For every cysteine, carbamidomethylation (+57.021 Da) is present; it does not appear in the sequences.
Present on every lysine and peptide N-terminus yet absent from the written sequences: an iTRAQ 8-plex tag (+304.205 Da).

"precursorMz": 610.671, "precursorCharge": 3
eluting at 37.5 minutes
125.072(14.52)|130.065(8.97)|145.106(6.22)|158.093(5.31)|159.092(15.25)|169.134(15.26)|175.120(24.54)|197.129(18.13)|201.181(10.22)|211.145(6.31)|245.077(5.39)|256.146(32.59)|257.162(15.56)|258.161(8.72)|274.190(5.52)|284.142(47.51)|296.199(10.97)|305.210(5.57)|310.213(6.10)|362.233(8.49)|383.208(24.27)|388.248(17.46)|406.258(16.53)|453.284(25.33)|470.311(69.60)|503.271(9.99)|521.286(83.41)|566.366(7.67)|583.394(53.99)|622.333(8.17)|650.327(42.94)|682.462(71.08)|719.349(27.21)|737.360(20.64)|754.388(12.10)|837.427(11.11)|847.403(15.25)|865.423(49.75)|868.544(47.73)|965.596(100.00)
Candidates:
  TDESQPWVLPVVR 0.99
Modifications: only the fixed ones
Share of listed intensity explained: 91%
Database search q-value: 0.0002
From protein: Aspartate aminotransferase, cytoplasmic (Got1, P05201)
Protein's organism: Mus musculus
Measured neutral mass: 1828.991 Da
Fragment matches: y8 965.596, b2 521.286, y6 682.462, y4 470.311, y5 583.394, b5 865.423, y7 868.544, internal-PW 284.142, b3 650.327, internal-PW-CO 256.146, b4-H2O 719.349, y4-NH3 453.284, y1 175.120, internal-PWV 383.208, b4 737.360, internal-PV 197.129, b1 406.258, y2-NH3 257.162, internal-PV-CO 169.134, W immonium 159.092, b5-H2O 847.403, a5 837.427, internal-PVV 296.199, b2-H2O 503.271, a3 622.333, y5-NH3 566.366, internal-LP 211.145, internal-VLP 310.213, y2 274.190, internal-DE 245.077, y1-NH3 158.093

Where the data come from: The analysed material came from Mus musculus. The sample: material: cultured fibroblast cells; time: 24 h treatment; medium: DMEM with 10% fetal bovine serum; mixed in run: normal NIH-3T3 and Ras-transformed NIH-3T3 cells treated with vehicle (DMSO), geldanamycin, PU-H71 or pochoxime A. Peptides were generated by digestion with trypsin. The instrument was TripleTOF 5600.